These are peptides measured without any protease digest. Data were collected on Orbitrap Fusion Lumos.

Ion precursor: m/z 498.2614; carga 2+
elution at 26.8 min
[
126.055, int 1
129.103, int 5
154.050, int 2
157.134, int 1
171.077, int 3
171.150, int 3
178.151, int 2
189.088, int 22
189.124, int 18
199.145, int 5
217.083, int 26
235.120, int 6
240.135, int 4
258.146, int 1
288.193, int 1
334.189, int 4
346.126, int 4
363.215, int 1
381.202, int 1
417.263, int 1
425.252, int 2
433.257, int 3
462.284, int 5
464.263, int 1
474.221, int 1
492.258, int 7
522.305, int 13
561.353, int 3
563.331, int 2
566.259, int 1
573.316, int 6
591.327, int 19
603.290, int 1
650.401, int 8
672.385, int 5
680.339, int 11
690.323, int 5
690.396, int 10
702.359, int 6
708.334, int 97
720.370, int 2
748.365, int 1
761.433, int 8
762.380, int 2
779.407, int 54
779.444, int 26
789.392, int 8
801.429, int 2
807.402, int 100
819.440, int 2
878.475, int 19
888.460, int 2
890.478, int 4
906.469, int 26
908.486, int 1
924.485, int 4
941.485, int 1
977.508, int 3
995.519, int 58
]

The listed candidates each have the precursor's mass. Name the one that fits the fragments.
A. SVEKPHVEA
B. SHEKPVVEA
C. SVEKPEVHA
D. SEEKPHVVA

D fits best. A count of matched b and y ions gives 2 for A, 2 for B, 2 for C and 13 for D.

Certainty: secure, 99%
Ions assigned: int VV-CO (171.150); a2 (189.088); y2 (189.124); int VV (199.145); b2 (217.083); int PH (235.120); int EK-H2O (240.135); int EK (258.146); y3 (288.193); int PHV (334.189); b3 (346.126); int KPH (363.215); y4 (425.252); int PHVV (433.257); int KPHV (462.284); b4 (474.221); int EKPH (492.258); y5 (522.305); y6 (650.401); a6 (680.339); b6-H2O (690.323); b6 (708.334); y7-H2O (761.433); a7 (779.407); y7 (779.444); b7-H2O (789.392); b7 (807.402); a8 (878.475); b8-H2O (888.460); y8-H2O (890.478); b8 (906.469); y8 (908.486); parent (995.519)